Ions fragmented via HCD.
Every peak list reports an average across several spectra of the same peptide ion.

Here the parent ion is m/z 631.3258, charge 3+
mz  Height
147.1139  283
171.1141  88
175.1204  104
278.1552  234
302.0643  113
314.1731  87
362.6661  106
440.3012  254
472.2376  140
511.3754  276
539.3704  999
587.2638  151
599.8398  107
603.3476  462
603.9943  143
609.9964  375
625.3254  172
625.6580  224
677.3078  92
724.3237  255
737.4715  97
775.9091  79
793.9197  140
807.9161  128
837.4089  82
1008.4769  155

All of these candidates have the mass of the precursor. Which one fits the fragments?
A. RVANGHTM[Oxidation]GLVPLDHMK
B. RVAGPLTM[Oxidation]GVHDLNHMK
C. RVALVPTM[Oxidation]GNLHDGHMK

Option C: RVALVPTM[Oxidation]GNLHDGHMK. b and y ion matches: 4 for A, 3 for B and 13 for C.

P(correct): 99%
Annotation:
539.3704	b5
609.9964	precursor-CH4SO(3+)
147.1139	y1
511.3754	a5
724.3237	y6
440.3012	b4
278.1552	y2
625.6580	precursor-NH3(3+)
625.3254	precursor-H2O(3+)
1008.4769	y9
587.2638	y5
472.2376	y4
807.9161	b15(2+)
362.6661	y6(2+)
737.4715	b7
677.3078	y12(2+)
171.1141	internal-VA
837.4089	y7